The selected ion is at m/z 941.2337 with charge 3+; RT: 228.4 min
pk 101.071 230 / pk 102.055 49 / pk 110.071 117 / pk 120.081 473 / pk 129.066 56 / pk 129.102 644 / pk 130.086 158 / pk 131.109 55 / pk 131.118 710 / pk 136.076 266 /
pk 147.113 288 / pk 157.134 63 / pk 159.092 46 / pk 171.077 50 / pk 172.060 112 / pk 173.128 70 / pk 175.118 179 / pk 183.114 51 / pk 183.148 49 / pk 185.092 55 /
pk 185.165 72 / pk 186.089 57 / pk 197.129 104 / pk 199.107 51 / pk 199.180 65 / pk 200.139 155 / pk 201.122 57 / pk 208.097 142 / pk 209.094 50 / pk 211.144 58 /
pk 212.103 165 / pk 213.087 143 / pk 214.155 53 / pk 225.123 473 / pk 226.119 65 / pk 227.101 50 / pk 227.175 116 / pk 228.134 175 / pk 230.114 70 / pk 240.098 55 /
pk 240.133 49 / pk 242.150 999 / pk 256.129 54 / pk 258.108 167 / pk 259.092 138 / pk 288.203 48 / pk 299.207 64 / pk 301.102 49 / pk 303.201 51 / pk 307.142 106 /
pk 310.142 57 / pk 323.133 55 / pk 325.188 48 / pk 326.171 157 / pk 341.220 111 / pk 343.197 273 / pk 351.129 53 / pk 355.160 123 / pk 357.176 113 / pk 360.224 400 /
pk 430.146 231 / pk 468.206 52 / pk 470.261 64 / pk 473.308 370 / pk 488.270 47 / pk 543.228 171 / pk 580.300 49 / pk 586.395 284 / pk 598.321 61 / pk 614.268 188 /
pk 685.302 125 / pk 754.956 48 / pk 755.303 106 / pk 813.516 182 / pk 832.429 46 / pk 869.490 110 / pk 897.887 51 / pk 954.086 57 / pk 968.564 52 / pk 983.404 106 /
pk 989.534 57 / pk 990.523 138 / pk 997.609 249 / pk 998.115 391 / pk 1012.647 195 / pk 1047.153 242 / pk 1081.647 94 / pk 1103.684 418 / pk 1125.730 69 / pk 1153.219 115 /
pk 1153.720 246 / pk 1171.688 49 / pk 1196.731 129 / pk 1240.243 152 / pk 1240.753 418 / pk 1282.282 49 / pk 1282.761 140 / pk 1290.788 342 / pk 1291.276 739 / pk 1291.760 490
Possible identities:
1. LQTSSVLVSGLRGLGVEIAKNIILGGVK: 0.99
Mods: none
Elemental formula: C126H225N35O37
Share of listed intensity explained: 50%
Bond coverage: 16 of 27
From protein: Ubiquitin-like modifier-activating enzyme 1 (UBA1, P22314)
Precursor neutral mass: 2820.679 Da
Order not shown by the fragments: L1-Q2, G10-E17, A19-K20, N21-I22, G26-V27
Marked peaks: 147.113 (y1+); 303.201 (y3+); 360.224 (y4+); 473.308 (y5+); 586.395 (y6+); 813.516 (y8+); 1012.647 (y10+); 1125.730 (y11+); 954.086 (y19++); 997.609 (y20++); 1047.153 (y21++); 1103.684 (y22++); 1153.219 (y23++); 1196.731 (y24++); 1240.243 (y25++); 1290.788 (y26++); 242.150 (b2+); 343.197 (b3+); 129.102 (y1-H2O+); 130.086 (y1-NH3+); 225.123 (b2-NH3+); 325.188 (b3-H2O+); 326.171 (b3-NH3+); 598.321 (b6-H2O+); 214.155 (a2+); 228.134 (int GLG); 341.220 (int NII); 101.071 (imm. Q); 102.055 (imm. E); 998.115 (y20++ isotope); 1153.720 (y23++ isotope); 1240.753 (y25++ isotope)

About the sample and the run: Derived from Homo sapiens. Recorded for this sample: material: primary fibroblasts; treatment: interleukin 1-beta; extract: cytoplasmic fraction; method: Q Exactive, data-dependent, label-free. Protease used: trypsin. Fragment ions were generated by HCD.